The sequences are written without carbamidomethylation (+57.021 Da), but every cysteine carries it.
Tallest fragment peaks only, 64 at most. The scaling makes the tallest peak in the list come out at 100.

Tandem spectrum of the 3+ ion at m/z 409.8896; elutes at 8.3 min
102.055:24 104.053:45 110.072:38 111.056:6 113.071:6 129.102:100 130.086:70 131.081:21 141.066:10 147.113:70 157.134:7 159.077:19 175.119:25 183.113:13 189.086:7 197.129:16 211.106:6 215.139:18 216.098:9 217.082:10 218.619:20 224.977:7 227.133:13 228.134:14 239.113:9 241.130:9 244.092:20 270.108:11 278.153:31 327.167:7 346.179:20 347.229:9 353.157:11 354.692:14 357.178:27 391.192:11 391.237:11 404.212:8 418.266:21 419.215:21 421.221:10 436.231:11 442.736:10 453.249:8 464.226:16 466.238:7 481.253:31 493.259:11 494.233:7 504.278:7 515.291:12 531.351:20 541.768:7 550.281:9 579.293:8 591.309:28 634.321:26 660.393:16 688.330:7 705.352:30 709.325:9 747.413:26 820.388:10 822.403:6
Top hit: KNTHINELMK
Probability: 0.99
Mods: none | Elemental formula: C52H90N16O16S | Monoisotopic mass: 1226.6441 Da | Share of listed intensity explained: 63% | Protein: Dynein regulatory complex subunit 4 (DRC4, Q7XJ96) | Organism: Chlamydomonas reinhardtii | Precursor neutral mass: 1226.647 Da | Residues the ladder does not order: none
Identified fragments:
y1-H2O: 129.102
y1-NH3: 130.086
y1: 147.113
immonium M: 104.053
immonium H: 110.072
b4: 481.253
y2: 278.153
INE internal: 357.178
y5: 634.321
y6: 747.413
immonium E: 102.055
b7^2+: 419.215
b6-NH3^2+: 346.179
NE internal: 244.092
b4-NH3: 464.226
IN internal: 228.134
b6^2+: 354.692
NTH internal: 353.157
y8^2+: 493.259
y3: 391.237
y7^2+: 442.736
b7-NH3: 820.388
b4^2+: 241.130
NT internal: 216.098
TH internal: 239.113
y9^2+: 550.281
parent-NH3^3+: 404.212
NTHI internal: 466.238
HINE internal: 494.233
b3-NH3: 327.167
y9-NH3^2+: 541.768
b2-H2O^2+: 113.071

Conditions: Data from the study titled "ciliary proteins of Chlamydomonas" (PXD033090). Sample: Chlamydomonas reinhardtii. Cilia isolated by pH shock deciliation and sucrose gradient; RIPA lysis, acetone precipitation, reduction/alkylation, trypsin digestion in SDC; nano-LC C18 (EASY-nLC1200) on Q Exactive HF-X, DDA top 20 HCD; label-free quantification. Sample conditions: strain: 21gr (CC-1690, mt+); genotype: wild type; material: cilia. Peptides were generated by digestion with trypsin. Ion dissociation was performed by HCD.